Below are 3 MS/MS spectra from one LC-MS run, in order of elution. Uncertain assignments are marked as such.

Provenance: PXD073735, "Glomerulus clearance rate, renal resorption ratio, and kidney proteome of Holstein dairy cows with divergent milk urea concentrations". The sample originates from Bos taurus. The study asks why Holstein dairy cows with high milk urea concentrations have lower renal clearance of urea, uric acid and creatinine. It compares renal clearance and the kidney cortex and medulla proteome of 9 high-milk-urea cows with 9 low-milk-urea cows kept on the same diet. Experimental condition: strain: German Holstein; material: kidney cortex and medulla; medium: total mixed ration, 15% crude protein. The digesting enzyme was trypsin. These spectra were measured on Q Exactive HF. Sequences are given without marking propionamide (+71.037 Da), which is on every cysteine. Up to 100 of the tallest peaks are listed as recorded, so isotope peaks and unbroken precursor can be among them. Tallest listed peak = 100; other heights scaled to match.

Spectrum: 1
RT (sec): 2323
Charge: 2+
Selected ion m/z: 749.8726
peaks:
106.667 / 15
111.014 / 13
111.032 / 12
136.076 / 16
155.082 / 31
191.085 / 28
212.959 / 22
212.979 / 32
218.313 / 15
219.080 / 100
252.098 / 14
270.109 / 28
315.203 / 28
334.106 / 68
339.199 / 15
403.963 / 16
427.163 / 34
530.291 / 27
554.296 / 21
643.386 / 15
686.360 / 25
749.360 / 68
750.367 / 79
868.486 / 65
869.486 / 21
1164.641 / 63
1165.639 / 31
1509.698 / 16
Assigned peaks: none made
What it could be: none found

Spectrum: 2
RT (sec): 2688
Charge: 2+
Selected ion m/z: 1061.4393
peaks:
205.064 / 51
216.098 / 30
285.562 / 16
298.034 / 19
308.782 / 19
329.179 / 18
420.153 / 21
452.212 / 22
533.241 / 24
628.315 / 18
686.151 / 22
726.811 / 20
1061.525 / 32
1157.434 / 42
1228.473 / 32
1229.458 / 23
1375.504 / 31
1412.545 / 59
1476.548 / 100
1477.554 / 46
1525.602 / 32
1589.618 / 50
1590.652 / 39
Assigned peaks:
1375.50	y12
1476.55	y13 +T
1589.62	y14 +I
205.06	b2 +GM[+15.9949]
420.15	b4 +SQ
533.24	b5 +L
628.32	b6-H2O
216.10	internal-SQ
329.18	internal-SQL
1477.55	y13 isotope
What it could be:
- GM[+15.9949]SQLITMACGSCSNENAF, high
Taxon: Bos taurus
Order taken from the database: G1-M2, S3-Q4, M8-F19

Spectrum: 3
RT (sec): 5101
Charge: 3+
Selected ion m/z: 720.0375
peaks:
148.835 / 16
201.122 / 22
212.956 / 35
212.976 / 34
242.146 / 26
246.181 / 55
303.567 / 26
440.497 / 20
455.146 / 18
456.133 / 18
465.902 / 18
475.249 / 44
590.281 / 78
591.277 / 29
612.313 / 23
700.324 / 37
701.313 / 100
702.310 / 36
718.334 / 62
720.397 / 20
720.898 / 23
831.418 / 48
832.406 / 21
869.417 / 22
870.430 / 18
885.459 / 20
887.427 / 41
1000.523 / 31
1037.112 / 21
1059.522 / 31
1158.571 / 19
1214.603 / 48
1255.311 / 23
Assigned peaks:
246.18	y2 +VK
475.25	y5 +GGD
590.28	y6 +N[+0.9840]
718.33	y7 +Q
831.42	y8 +I
1059.52	y10 +DL
887.43	b8
1214.60	b11 +IVD
700.32	y7-H2O
701.31	y7-NH3
612.31	b6-H2O
869.42	b8-H2O
702.31	y7-NH3 isotope
What it could be:
- AGTTWIQEIVDLIQN[+0.9840]GGDVK, high
Taxon: Bos taurus
Order taken from the database: A1-E8, I9-V10, G16-D18, V19-K20